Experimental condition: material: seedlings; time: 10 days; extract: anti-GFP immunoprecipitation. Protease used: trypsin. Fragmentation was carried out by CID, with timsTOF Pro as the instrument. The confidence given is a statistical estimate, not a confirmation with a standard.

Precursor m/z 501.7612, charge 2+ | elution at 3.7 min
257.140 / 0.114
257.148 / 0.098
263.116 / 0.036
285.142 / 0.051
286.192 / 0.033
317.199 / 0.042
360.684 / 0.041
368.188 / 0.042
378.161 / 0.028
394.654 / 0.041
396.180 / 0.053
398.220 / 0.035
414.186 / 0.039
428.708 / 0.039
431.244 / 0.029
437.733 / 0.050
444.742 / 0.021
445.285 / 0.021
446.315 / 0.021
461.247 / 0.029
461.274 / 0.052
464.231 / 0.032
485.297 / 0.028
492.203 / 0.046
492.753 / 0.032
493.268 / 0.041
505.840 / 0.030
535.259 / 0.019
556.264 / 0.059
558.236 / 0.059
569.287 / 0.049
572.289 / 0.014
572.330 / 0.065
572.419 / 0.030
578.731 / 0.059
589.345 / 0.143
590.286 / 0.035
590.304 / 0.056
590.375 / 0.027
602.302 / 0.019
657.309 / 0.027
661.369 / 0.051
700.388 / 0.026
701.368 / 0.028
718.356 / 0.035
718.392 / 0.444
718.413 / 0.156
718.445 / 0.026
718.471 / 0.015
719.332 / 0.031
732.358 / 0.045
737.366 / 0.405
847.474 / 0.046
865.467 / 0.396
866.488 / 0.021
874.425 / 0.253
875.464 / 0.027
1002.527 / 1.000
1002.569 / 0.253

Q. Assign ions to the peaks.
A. y4 at 445.285, y6 +SG at 589.345, y7 +E at 718.392, y8 +F at 865.467, b2 +HF at 285.142, b3 +E at 414.186, b5 +SG at 558.236, b8²⁺ +AAR at 428.708, y2-NH3 at 286.192, y6-NH3 at 572.330, y7-H2O at 700.388, y7-NH3 at 701.368, a2 at 257.140, precursor-H2O²⁺ at 492.753

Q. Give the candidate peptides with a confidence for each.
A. HFESGAARK
Confidence in the match: secure